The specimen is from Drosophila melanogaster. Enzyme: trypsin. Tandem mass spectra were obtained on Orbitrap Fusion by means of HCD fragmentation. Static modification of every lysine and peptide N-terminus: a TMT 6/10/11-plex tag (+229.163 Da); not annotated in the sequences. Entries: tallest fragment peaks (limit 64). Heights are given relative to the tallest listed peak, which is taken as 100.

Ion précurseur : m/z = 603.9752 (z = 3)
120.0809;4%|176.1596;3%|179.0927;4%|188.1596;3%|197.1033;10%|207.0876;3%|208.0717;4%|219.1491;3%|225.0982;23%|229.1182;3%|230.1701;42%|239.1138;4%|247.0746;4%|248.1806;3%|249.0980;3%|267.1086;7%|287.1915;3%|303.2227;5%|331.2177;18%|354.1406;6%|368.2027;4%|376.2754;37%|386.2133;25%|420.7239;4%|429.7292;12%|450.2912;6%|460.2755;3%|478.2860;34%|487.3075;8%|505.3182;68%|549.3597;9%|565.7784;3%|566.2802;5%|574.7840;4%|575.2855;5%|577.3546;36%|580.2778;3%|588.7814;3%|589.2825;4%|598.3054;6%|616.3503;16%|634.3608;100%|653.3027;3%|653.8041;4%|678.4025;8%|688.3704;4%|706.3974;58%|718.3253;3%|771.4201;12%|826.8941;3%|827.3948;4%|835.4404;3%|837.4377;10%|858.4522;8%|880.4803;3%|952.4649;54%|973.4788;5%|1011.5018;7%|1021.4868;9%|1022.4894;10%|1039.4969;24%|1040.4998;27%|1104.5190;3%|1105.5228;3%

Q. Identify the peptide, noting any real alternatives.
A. TFVEMDSHEEK, 99%

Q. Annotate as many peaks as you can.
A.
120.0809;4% imm. F|176.1596;3% ?|179.0927;4% ?|188.1596;3% ?|197.1033;10% internal SH-28|207.0876;3% internal SH-18|208.0717;4% ?|219.1491;3% ?|225.0982;23% internal SH|229.1182;3% internal VE|230.1701;42% cleaved tag|239.1138;4% internal HE-28|247.0746;4% internal MD|248.1806;3% ?|249.0980;3% internal HE-18|267.1086;7% internal HE|287.1915;3% ?|303.2227;5% a1|331.2177;18% b1|354.1406;6% internal SHE|368.2027;4% ?|376.2754;37% y1|386.2133;25% y4^2|420.7239;4% y5-18^2|429.7292;12% y5^2|450.2912;6% a2|460.2755;3% b2-18|478.2860;34% b2|487.3075;8% y2-18|505.3182;68% y2|549.3597;9% a3|565.7784;3% ?|566.2802;5% ?|574.7840;4% ?|575.2855;5% ?|577.3546;36% b3|580.2778;3% ?|588.7814;3% b8^2|589.2825;4% b8^2 M+1|598.3054;6% ?|616.3503;16% y3-18|634.3608;100% y3|653.3027;3% b9^2|653.8041;4% b9^2 M+1|678.4025;8% a4|688.3704;4% ?|706.3974;58% b4|718.3253;3% ?|771.4201;12% y4|826.8941;3% ?|827.3948;4% ?|835.4404;3% ?|837.4377;10% b5|858.4522;8% y5|880.4803;3% ?|952.4649;54% b6|973.4788;5% y6|1011.5018;7% a7|1021.4868;9% b7-18|1022.4894;10% b7-18 M+1|1039.4969;24% b7|1040.4998;27% b7 M+1|1104.5190;3% y7|1105.5228;3% y7 M+1

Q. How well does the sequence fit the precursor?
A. Theoretical m/z 603.9746; mass error +1.0 ppm.

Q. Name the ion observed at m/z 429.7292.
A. Ion: y5^2. m/z: 429.7292. Corresponds to the last 5 residues (SHEEK), charge 2+.